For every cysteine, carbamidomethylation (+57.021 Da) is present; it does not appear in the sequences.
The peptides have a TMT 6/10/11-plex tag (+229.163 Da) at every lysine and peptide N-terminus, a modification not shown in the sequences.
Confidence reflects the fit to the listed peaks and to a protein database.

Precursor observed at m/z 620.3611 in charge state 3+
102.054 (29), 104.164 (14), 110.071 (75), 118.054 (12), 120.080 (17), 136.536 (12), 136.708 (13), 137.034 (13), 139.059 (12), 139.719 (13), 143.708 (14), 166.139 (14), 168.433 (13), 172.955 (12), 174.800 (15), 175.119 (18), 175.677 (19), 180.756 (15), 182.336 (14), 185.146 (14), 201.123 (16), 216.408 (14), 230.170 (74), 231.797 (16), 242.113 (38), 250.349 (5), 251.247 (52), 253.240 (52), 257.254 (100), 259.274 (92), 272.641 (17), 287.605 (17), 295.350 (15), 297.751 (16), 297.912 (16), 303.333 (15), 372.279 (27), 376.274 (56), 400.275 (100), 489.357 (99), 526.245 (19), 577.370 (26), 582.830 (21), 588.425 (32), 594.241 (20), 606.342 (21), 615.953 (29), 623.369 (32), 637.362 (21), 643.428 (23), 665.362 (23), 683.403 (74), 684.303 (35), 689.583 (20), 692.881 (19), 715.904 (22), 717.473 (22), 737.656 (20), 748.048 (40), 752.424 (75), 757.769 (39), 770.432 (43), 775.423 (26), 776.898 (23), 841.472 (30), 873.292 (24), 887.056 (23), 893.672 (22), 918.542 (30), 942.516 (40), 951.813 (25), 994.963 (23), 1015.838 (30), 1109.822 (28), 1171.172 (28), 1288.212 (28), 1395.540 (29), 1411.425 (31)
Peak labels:
* 376.274 = y1 +K
* 489.357 = y2 +L
* 588.425 = y3 +V
* 717.473 = y4 +E
* 400.275 = b2 +GL
* 683.403 = b4 +PW
* 770.432 = b5 +S
* 841.472 = b6 +A
* 942.516 = b7 +T
* 752.424 = b5-H2O
* 372.279 = a2
* 102.054 = immonium E
* 230.170 = tag ion
Peptide: GLPWSATAEEVLK (secure, 99%)
Molecular formula: C80[13C]8H141N17[15N]2O24
Monoisotopic mass: 1858.0606 Da
Error: +0.5 ppm
Intensity explained: 30%
Bond coverage: 9 of 12
Species: Mytilus galloprovincialis
Observed mass: 1858.061 Da
Residues the ladder does not order: G1-L2, P3-W4, A8-E9

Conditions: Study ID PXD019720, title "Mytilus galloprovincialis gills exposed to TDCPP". This sample is of Mytilus galloprovincialis origin. Experimental condition: run type: fraction series; material: gills; mixed conditions: control, solvent control (acetone) and TDCPP 10 µg/L at 7 and 28 days; extract: high pH reversed-phase peptide fraction; fraction: fraction 5. Proteins were digested with trypsin. Which instrument? LTQ Orbitrap Elite.